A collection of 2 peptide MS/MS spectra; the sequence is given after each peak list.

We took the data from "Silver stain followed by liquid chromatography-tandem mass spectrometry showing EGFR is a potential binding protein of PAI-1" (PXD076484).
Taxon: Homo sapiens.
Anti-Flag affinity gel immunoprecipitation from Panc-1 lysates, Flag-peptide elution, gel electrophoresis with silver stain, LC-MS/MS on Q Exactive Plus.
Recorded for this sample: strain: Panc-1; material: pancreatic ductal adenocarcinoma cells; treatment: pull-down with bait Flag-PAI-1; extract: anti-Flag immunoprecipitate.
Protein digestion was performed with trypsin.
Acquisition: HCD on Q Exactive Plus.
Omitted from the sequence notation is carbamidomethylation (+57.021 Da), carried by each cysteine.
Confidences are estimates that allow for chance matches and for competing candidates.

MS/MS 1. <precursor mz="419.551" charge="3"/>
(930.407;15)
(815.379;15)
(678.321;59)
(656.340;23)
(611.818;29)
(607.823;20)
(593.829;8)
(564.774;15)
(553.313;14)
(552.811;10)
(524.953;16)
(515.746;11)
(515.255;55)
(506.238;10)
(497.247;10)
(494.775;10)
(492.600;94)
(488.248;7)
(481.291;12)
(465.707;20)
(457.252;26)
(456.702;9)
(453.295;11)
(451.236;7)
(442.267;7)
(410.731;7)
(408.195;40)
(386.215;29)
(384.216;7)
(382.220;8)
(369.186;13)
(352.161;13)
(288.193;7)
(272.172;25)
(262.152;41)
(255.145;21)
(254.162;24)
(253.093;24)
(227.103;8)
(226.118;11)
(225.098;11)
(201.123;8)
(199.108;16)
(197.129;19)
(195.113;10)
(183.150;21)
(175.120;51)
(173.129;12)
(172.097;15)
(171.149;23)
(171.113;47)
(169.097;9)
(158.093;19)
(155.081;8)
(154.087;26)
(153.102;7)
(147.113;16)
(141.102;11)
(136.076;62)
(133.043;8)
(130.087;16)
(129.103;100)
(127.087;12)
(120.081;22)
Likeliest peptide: KVVDHYENPR [99%]
Annotation:
136.08 Y immonium
158.09 y1-NH3+
175.12 y1+
254.16 y2-H2O+
255.15 y2-NH3+
272.17 y2+
352.16 internal VDH
369.19 y3-NH3+
386.22 y3+
408.20 y6++
442.27 b4+
456.70 y7-H2O++
465.71 y7++
497.25 y4-H2O+
506.24 y8-H2O++
515.26 y4+
564.77 y9++
678.32 y5+
815.38 y6+
930.41 y7+

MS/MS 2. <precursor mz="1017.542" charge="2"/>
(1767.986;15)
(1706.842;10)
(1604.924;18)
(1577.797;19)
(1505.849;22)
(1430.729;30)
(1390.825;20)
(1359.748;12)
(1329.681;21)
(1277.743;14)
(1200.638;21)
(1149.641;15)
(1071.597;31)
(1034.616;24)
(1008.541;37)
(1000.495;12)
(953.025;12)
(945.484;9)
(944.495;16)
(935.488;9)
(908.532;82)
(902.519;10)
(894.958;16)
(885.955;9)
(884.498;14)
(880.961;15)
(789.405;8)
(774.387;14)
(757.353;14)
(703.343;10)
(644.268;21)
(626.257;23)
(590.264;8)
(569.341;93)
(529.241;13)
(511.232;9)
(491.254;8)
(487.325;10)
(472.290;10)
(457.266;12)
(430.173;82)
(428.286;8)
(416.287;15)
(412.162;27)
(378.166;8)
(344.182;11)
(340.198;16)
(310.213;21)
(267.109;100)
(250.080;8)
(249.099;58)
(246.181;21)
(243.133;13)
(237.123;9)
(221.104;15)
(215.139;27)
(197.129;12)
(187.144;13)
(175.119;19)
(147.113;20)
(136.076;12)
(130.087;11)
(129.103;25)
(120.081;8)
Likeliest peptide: EHYVDLKDRPFFAGLVK [99%]
Annotation:
120.08 F immonium
129.10 y1-H2O+
130.09 y1-NH3+
136.08 Y immonium
147.11 y1+
246.18 y2+
249.10 b2-H2O+
267.11 b2+
378.17 internal YVD
412.16 b3-H2O+
416.29 y4+
430.17 b3+
487.33 y5+
491.25 internal YVDL
511.23 b4-H2O+
529.24 b4+
626.26 b5-H2O+
644.27 b5+
757.35 b6+
774.39 b12++
884.50 y15++
885.96 b15-H2O++
894.96 b15++
935.49 b16-H2O++
944.50 b16++
953.03 y16++
1008.54 precursor-H2O++
1034.62 y9+
1149.64 y10+
1277.74 y11+
1390.83 y12+
1505.85 y13+
1604.92 y14+
1767.99 y15+